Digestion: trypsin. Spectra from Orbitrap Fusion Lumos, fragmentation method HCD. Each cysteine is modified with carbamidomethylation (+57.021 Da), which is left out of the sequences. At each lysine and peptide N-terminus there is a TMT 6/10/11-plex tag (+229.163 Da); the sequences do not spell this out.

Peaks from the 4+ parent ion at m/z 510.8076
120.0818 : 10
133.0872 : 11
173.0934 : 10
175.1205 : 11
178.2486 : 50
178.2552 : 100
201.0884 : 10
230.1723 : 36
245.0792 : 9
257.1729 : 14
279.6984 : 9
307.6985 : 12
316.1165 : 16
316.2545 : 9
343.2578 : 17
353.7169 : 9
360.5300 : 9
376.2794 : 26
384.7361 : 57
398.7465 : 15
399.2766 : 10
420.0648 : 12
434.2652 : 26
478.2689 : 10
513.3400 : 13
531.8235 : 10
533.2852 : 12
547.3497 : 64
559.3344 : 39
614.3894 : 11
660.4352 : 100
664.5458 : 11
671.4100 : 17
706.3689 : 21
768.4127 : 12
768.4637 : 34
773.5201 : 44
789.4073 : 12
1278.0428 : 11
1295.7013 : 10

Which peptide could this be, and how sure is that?
1) GFLLILAEDAPGTHK (0.99)

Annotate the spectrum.
120.0818 imm. F, 173.0934 int(AE-CO), 201.0884 int(AE), 230.1723 intact tag, 245.0792 int(ED), 257.1729 y2²⁺, 307.6985 y3²⁺, 316.1165 int(AED), 376.2794 y1, 384.7361 y5²⁺, 434.2652 b2, 513.3400 y2, 533.2852 y8-H2O²⁺, 547.3497 b3, 614.3894 y3, 660.4352 b4, 671.4100 y4, 768.4637 y5, 773.5201 b5